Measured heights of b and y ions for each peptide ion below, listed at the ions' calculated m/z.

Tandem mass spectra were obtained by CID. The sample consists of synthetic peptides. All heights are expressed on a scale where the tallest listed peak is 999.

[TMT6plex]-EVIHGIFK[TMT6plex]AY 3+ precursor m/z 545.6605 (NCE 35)
383.226; 999 <b5(2+)>,
354.716; 468 <b4(2+)>,
757.445; 468 <y4>,
571.365; 379 <b3>,
439.768; 303 <b6(2+)>,
927.550; 190 <y6>,
610.376; 177 <y3>,
532.808; 126 <y7(2+)>,
513.303; 114 <b7(2+)>,
708.424; 101 <b4>,
458.281; 89 <b2>,
870.529; 63 <y5>,
359.213; 38 <b1>,
765.446; 25 <b5>,
464.279; 13 <y6(2+)>

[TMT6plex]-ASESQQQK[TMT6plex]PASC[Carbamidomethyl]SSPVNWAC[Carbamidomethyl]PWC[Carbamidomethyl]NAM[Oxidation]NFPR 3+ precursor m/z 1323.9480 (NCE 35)
1251.626; 999 <b19(2+)>,
1216.107; 968 <b18(2+)>,
1308.561; 845 <y10>,
1345.748; 799 <b8>,
1123.068; 692 <b17(2+)>,
1066.046; 599 <b16(2+)>,
1468.592; 584 <y11>,
967.986; 522 <b14(2+)>,
1539.629; 461 <y12>,
673.377; 307 <b8(2+)>,
988.490; 277 <b7>,
1331.641; 261 <b20(2+)>,
1839.751; 246 <y14>,
1645.763; 230 <b25(2+)>,
1849.836; 230 <b28(2+)>,
924.470; 215 <b13(2+)>,
1727.281; 215 <y27(2+)>,
1934.964; 215 <b14>,
1725.708; 200 <y13>,
860.431; 184 <b6>,
1491.677; 184 <y23(2+)>,
1776.302; 184 <b27(2+)>,
1025.429; 169 <y8>,
1610.244; 169 <b24(2+)>,
880.954; 138 <b12(2+)>,
1513.838; 138 <b10>,
1898.362; 138 <b29(2+)>,
1229.003; 123 <y20(2+)>,
1473.207; 123 <b22(2+)>,
517.282; 108 <b3>,
757.422; 108 <b10(2+)>,
800.938; 108 <b11(2+)>,
865.398; 108 <y7>,
1264.522; 108 <y21(2+)>,
732.373; 92 <b5>,
1018.440; 92 <y16(2+)>,
1553.223; 92 <b23(2+)>,
1016.512; 77 <b15(2+)>,
1211.508; 77 <y9>,
1600.870; 77 <b11>,
533.283; 61 <y4>,
721.904; 61 <b9(2+)>,
734.800; 61 <y11(2+)>,
751.356; 61 <y6>,
1185.487; 61 <y19(2+)>,
1719.280; 61 <b26(2+)>,
1835.318; 61 <y29(2+)>,
419.240; 46 <y3>,
604.314; 46 <b4>,
654.784; 46 <y10(2+)>,
863.358; 46 <y13(2+)>,
1105.472; 46 <y18(2+)>,
1555.706; 46 <y24(2+)>,
1619.736; 46 <y25(2+)>,
1791.802; 46 <y28(2+)>,
1847.932; 46 <b13>,
920.379; 31 <y14(2+)>,
969.913; 31 <y15(2+)>,
1061.956; 31 <y17(2+)>,
1313.048; 31 <y22(2+)>,
1380.168; 31 <b21(2+)>,
1442.800; 31 <b9>,
1683.765; 31 <y26(2+)>,
1760.900; 31 <b12>,
1938.820; 31 <y15>,
680.318; 15 <y5>

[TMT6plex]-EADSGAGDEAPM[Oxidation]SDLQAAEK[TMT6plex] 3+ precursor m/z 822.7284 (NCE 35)
667.845; 999 <y10(2+)>,
1132.496; 870 <b10>,
576.355; 398 <y3>,
647.393; 344 <y4>,
505.318; 333 <y2>,
775.451; 236 <y5>,
376.276; 225 <y1>,
1061.458; 225 <b9>,
703.363; 204 <y11(2+)>,
760.367; 129 <b6>,
632.309; 107 <b4>,
1334.682; 86 <y10>,
689.330; 75 <b5>,
888.535; 75 <y6>,
388.229; 43 <y5(2+)>,
545.277; 43 <b3>,
767.885; 43 <y12(2+)>,
932.416; 43 <b8>,
961.454; 43 <y17(2+)>,
1018.968; 43 <y18(2+)>,
1090.594; 43 <y8>,
359.213; 32 <b1>,
889.427; 32 <y15(2+)>,
430.250; 21 <b2>,
853.909; 21 <y14(2+)>,
917.938; 21 <y16(2+)>,
1376.584; 21 <b12>,
1578.643; 21 <b14>,
1691.727; 21 <b15>,
619.318; 11 <y9(2+)>,
1003.562; 11 <y7>

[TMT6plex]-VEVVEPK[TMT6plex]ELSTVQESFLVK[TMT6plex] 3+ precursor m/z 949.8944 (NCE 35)
785.461; 999 <b5>,
1032.111; 649 <y14(2+)>,
1187.170; 589 <b17(2+)>,
1260.222; 470 <y18(2+)>,
822.529; 460 <y5>,
1079.630; 380 <y7>,
1236.704; 360 <b18(2+)>,
376.276; 350 <y1>,
458.281; 340 <b2>,
684.911; 330 <b8(2+)>,
1146.167; 330 <y16(2+)>,
1195.701; 330 <y17(2+)>,
1013.577; 310 <b14(2+)>,
656.418; 290 <b4>,
885.027; 280 <b12(2+)>,
557.350; 270 <b3>,
835.492; 260 <b11(2+)>,
1096.633; 240 <y15(2+)>,
475.344; 220 <y2>,
588.428; 210 <y3>,
741.453; 210 <b9(2+)>,
1178.698; 210 <y8>,
735.497; 190 <y4>,
1366.778; 180 <y10>,
1057.093; 170 <b15(2+)>,
1130.627; 150 <b16(2+)>,
620.389; 140 <b7(2+)>,
1279.746; 120 <y9>,
329.239; 100 <b1>,
1479.862; 90 <y11>,
804.956; 70 <y12(2+)>,
951.571; 60 <y6>,
476.289; 50 <y6(2+)>,
589.853; 50 <y8(2+)>,
1368.814; 50 <b8>,
1481.898; 40 <b9>,
1608.905; 40 <y12>,
882.513; 20 <b6>,
983.585; 20 <y13(2+)>,
1239.771; 20 <b7>,
1568.930; 20 <b10>,
1769.046; 20 <b12>,
949.056; 10 <b13(2+)>

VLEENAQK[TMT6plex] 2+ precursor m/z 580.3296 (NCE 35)
504.334; 999 <y2>,
376.276; 869 <y1>,
689.414; 380 <y4>,
575.371; 330 <y3>,
656.325; 330 <b6>,
474.253; 290 <y6(2+)>,
471.245; 280 <b4>,
818.457; 240 <y5>,
784.384; 220 <b7>,
947.500; 140 <y6>,
342.202; 130 <b3>,
213.160; 110 <b2>,
530.795; 110 <y7(2+)>,
409.732; 40 <y5(2+)>,
345.211; 20 <y4(2+)>,
585.288; 20 <b5>